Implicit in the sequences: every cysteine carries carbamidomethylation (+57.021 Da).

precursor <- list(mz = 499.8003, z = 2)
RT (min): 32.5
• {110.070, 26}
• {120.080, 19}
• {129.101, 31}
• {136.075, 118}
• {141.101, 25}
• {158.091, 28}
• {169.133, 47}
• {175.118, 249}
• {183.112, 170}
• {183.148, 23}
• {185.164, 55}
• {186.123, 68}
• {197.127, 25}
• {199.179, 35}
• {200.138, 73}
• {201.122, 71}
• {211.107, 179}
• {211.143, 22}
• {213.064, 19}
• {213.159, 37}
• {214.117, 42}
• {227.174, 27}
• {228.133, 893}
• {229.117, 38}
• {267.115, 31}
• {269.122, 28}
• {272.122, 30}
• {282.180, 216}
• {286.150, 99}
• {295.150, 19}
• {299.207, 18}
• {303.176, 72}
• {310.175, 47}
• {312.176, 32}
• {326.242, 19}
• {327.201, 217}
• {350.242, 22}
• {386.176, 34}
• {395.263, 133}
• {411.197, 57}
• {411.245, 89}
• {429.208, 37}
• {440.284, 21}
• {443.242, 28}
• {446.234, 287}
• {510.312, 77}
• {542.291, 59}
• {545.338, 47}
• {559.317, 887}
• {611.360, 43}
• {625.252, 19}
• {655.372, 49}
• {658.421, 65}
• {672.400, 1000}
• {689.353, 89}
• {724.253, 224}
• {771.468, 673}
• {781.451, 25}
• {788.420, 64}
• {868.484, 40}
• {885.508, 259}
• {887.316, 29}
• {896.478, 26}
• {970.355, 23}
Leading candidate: LNVLLE[+14.0157]QR (prob. 0.90)
Mods: methylation on E6
Cleavages seen: 7 of 7
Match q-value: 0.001
Source protein: DUF4254 domain-containing protein (Fjoh_1045, A5FL35)
Protein positions: 150-157
Observed mass: 997.586 Da
What each peak is: 672.400 = y5, 228.133 = b2, 559.317 = y4, 771.468 = y6, 446.234 = y3, 885.508 = y7, 175.118 = y1, 327.201 = b3, 211.107 = b2-NH3, 286.150 = y2-NH3, 200.138 = a2, 303.176 = y2, 186.123 = NV-CO internal, 542.291 = y4-NH3, 185.164 = VL-CO internal, 655.372 = y5-NH3, 310.175 = b3-NH3, 214.117 = NV internal, 868.484 = y7-NH3, 429.208 = y3-NH3, 213.159 = VL internal, 199.179 = LL-CO internal, 272.122 = E[+14.0157]Q internal, 158.091 = y1-NH3, 227.174 = LL internal, 440.284 = b4, 326.242 = VLL internal, 299.207 = a3

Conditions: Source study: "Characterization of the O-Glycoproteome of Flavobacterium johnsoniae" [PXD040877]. Taxon: Flavobacterium johnsoniae UW101. Peptides were generated by digestion with trypsin. The instrument was Orbitrap Fusion Lumos.